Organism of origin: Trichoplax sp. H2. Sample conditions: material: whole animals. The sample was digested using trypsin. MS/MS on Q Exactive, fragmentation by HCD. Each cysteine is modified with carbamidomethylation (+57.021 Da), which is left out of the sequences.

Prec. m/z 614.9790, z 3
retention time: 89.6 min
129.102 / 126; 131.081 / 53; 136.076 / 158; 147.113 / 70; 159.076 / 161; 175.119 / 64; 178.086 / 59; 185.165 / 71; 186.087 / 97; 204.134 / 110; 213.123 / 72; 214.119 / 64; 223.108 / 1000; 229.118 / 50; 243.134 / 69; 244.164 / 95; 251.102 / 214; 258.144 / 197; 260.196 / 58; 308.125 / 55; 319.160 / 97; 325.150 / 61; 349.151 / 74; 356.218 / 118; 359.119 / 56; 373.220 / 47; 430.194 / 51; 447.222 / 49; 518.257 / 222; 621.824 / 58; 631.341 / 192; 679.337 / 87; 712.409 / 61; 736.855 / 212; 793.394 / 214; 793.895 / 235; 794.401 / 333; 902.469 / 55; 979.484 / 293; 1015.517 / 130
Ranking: {"TGVIDDQVSTDRPQSPK": "99%"}
Theoretical neutral mass: 1841.9119 Da
Cleavages seen: 9 of 16
Measured neutral mass: 1841.915 Da
Order not shown by the fragments: T1-G2, Q7-V8, S9-D11, R12-S15
Matched peaks:
147.11 → y1 +K
244.16 → y2 +P
712.41 → y6
1015.52 → y9 +STD
621.82 → y11²⁺ +QV
679.34 → y12²⁺ +D
736.86 → y13²⁺ +D
793.39 → y14²⁺ +I
159.08 → b2 +TG
258.14 → b3 +V
129.10 → y1-H2O
131.08 → a2
359.12 → int DDQ
430.19 → int DQVS
793.90 → y14²⁺+i
Looks chimeric with: SYGQYLAQDGK, charge 2, m/z 615.29; its peaks: y2 204.13, b2 251.10, b3 308.13, y3 319.16, y4 447.22, y5 518.26, y6 631.34, y7 794.40, y9 979.48